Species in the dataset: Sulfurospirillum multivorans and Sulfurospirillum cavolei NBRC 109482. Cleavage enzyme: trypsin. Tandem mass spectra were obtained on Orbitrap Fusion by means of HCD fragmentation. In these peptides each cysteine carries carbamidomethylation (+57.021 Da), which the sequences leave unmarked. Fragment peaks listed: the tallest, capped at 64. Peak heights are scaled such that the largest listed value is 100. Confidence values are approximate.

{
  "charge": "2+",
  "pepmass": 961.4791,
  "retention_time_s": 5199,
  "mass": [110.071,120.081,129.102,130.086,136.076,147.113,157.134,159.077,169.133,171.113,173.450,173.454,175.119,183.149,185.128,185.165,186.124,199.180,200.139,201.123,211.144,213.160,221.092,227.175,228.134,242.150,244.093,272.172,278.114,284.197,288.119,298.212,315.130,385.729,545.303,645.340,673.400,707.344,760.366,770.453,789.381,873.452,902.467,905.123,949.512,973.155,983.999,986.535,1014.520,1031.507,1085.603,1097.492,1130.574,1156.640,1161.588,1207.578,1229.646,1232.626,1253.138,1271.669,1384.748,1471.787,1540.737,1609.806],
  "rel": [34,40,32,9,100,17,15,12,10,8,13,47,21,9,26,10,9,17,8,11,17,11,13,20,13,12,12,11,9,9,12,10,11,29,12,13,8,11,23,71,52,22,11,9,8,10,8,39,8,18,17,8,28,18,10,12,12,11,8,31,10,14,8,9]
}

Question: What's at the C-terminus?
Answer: Arginine, symbol R.

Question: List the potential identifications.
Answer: SAEYSIDAVLIDIEMPR
Probability: 99%

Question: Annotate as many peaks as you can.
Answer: 175.119 = y(1); 272.172 = y(2); 645.340 = y(5); 760.366 = y(6); 873.452 = y(7); 986.535 = y(8); 1085.603 = y(9); 1156.640 = y(10); 1271.669 = y(11); 1384.748 = y(12); 1471.787 = y(13); 159.077 = b(2); 288.119 = b(3); 1031.507 = b(10)-H2O; 284.197 = int. AVL; 136.076 = immonium Y

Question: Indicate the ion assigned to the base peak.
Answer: At m/z 136.076 the ion is immonium Y, which denotes the immonium ion of tyrosine.

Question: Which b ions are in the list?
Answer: b2 and b3.

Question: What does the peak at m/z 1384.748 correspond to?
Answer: The peak at m/z 1384.748 is assigned to y(12), which represents the last 12 residues (IDAVLIDIEMPR), charge 1+.